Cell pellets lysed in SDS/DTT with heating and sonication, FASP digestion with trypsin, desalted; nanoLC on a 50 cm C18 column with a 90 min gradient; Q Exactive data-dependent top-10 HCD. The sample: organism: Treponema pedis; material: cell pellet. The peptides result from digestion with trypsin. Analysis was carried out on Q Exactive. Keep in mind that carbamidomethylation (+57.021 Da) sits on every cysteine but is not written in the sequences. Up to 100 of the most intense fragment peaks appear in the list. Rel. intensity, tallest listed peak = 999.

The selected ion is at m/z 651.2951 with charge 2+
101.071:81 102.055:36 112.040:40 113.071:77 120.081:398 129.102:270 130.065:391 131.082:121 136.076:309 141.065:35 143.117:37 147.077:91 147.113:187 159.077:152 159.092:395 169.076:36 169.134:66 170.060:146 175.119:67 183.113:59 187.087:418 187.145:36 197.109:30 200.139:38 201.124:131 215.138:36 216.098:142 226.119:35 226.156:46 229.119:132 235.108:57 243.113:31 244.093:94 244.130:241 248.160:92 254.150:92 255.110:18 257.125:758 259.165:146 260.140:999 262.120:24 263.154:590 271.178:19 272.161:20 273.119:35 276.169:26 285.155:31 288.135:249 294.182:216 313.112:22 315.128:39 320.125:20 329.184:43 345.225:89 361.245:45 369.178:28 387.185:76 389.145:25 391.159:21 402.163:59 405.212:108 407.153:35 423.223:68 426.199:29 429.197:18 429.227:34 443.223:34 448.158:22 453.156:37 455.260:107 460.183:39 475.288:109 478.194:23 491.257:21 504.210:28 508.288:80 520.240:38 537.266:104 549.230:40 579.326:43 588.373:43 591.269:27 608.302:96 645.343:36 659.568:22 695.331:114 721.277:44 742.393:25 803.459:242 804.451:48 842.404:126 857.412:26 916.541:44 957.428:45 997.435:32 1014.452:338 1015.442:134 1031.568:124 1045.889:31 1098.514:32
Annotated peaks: 147.113 y1 +K; 294.182 y2 +F; 423.223 y3 +E; 537.266 y4 +N; 608.302 y5 +A; 695.331 y6 +S; 842.404 y7 +F; 957.428 y8 +D; 1014.452 y9 +G; 288.135 b2 +TW; 460.183 b4 +GD; 129.102 y1-H2O; 276.169 y2-H2O; 405.212 y3-H2O; 520.240 y4-NH3; 591.269 y5-NH3; 997.435 y9-NH3; 260.140 a2; 255.110 int(SAN-H2O); 273.119 int(SAN); 315.128 int(ANE); 320.125 int(GDF); 391.159 int(NEF); 402.163 int(SANE); 407.153 int(GDFS); 102.055 imm(E); 120.081 imm(F); 159.092 imm(W)
Candidate: TWGDFSANEFK (confident)
Molecular formula: C60H80N14O19 | Intensity explained: 38% | Source protein: V-type ATPase 116 kDa subunit (TPE_1796, S5ZVG0) | Observed mass: 1300.576 Da | Residues the ladder does not order: T1-W2
Likely also present: GTIDISQLNLTK [z=2] - 159.077 b2; 248.160 y2; 272.161 b3; 361.245 y3; 387.185 b4; 475.288 y4; 588.373 y5; 803.459 y7; 916.541 y8; 1031.568 y9